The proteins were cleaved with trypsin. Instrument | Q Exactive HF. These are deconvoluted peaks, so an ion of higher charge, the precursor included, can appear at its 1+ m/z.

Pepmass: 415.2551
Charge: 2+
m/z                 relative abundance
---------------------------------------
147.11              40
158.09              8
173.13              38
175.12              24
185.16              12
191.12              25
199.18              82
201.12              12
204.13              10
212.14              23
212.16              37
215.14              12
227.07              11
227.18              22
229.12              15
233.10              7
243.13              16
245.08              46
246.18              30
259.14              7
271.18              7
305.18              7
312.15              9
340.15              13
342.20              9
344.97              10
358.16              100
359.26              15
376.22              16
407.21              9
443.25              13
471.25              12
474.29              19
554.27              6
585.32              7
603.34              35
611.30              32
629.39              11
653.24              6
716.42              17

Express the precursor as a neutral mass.
828.496 Da; that is (m/z − 1.00728) times 2.

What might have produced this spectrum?
LLEDLVK
Match probability: 98%
Not ruled out: -

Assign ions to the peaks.
147.11: y_1, 199.18: a_2, 227.18: b_2, 246.18: y_2, 340.15: int(LED-H2O), 358.16: int(LED), 359.26: y_3, 443.25: a_4, 471.25: b_4, 474.29: y_4, 585.32: y_5-H2O, 603.34: y_5, 716.42: y_6

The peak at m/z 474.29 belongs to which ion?
The ion observed at m/z 474.29 is y_4. It represents the last 4 residues (DLVK), charge 1+.

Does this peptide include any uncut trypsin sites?
The peptide contains none.